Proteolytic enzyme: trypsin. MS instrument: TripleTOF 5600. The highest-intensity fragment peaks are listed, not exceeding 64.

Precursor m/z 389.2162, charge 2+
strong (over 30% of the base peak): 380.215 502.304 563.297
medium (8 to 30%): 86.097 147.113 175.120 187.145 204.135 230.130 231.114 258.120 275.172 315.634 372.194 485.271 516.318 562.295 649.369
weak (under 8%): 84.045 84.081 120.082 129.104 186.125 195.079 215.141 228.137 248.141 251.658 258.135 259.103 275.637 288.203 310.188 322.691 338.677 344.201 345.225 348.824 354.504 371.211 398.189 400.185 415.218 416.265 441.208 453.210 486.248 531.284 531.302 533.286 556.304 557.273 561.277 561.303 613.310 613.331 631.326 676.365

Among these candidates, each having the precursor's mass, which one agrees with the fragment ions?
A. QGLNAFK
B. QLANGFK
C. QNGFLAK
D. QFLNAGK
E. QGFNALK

D = QFLNAGK. b and y ions matched to peaks: 3 for A, 3 for B, 3 for C, 7 for D and 3 for E.

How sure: probable
Annotated peaks:
  380.215 p-H2O(2+)
  502.304 y5
  372.194 b3-NH3
  204.135 y2
  275.172 y3
  86.097 immonium L/I
  485.271 y5-NH3
  147.113 y1
  258.120 b2-H2O
  649.369 y6
  248.141 a2
  613.310 b6-H2O
  120.082 immonium F
  129.104 y1-H2O
  371.211 b3-H2O
  557.273 b5-NH3
  84.081 immonium K-NH3
  186.125 y2-H2O
  228.137 internal-LN
  631.326 b6
  84.045 immonium Q-NH3
  251.658 y5(2+)